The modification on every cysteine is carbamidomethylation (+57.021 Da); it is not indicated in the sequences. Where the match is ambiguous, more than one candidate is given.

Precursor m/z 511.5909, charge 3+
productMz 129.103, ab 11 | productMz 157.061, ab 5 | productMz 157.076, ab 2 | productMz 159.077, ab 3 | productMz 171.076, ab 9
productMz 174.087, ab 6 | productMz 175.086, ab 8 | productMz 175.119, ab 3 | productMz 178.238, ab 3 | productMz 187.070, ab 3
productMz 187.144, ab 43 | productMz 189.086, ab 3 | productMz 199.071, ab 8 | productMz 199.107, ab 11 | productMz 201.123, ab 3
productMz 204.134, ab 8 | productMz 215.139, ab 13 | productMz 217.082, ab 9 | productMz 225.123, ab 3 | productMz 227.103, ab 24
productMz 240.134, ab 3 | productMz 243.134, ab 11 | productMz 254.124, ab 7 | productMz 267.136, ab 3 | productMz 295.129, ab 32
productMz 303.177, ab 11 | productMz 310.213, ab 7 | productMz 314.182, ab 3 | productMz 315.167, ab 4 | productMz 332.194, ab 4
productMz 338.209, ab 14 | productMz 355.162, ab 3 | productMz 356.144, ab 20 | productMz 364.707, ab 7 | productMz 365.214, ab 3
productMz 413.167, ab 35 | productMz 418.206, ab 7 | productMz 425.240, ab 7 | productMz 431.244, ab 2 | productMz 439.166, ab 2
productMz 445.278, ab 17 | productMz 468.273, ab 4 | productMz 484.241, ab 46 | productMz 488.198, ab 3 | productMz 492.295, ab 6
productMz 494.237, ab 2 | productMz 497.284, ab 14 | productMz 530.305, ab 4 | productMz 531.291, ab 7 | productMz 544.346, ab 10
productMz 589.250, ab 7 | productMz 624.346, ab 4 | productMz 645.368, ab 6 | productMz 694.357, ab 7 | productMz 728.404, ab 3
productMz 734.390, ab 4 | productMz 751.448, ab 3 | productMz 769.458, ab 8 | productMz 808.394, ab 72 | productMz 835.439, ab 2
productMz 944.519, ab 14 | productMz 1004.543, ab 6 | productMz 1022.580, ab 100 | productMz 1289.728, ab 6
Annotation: 204.134 is y2 +GK, 332.194 is y3 +Q, 445.278 is y4 +L, 544.346 is y5 +V, 944.519 is y8 +PTW[Oxidation], 217.082 is b2 +TD, 589.250 is b5 +DKE, 295.129 is b5++, 129.103 is y1-H2O, 314.182 is y3-H2O, 315.167 is y3-NH3, 199.071 is b2-H2O, 189.086 is a2
Candidate: TDDKEPTW[Oxidation]VLQGK
How sure: 0.70
Runners-up: none in contention
Neutral mass: 1531.751 Da

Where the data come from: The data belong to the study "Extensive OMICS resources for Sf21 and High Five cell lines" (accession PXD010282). Species in the dataset: Spodoptera frugiperda and Trichoplusia ni. Recorded for this sample: strain: High Five; material: cells; extract: tryptic peptides, high pH reversed-phase prefractionated; method: MaxQuant Andromeda peak list, HCD FTMS. The enzyme used for digestion was trypsin. Note that fragments of known charge are reported as if singly charged.